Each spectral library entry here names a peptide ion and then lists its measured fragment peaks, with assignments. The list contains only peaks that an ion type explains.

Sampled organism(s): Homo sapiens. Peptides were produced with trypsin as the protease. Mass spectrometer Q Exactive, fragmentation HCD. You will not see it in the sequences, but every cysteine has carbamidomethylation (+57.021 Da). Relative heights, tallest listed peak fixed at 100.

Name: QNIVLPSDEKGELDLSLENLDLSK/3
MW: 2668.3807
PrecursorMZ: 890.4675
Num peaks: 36
225.099 13 b(2)-H2O+
226.082 9 b(2)-NH3+
234.145 9 y(2)+
243.109 33 b(2)+
328.200 6 a(3)+
338.182 9 b(3)-H2O+
339.166 30 b(3)-NH3+
347.229 9 y(3)+
356.193 34 b(3)+
429.163 6 int PSDE
437.250 12 b(4)-H2O+
438.235 39 b(4)-NH3+
455.261 22 b(4)+
462.260 9 y(4)+
550.339 13 b(5)-H2O+
551.321 12 b(5)-NH3+
557.257 8 int PSDEK
568.344 9 b(5)+
689.386 8 y(6)+
818.427 8 y(7)+
837.441 6 y(15)++
884.470 60 precursor-H2O+++
931.510 8 y(8)+
1018.540 23 y(9)+
1042.532 6 y(19)-H2O++
1043.031 11 y(19)-H2O++ 13C
1051.530 100 y(19)++
1099.561 5 y(20)-NH3++
1108.072 37 y(20)++
1131.623 13 y(10)+
1153.567 6 b(21)-NH3++
1157.609 23 y(21)++
1214.147 9 y(22)++
1214.651 15 y(22)++ 13C
1246.663 9 y(11)+
1545.812 7 y(14)+
Estimated probability: 0.99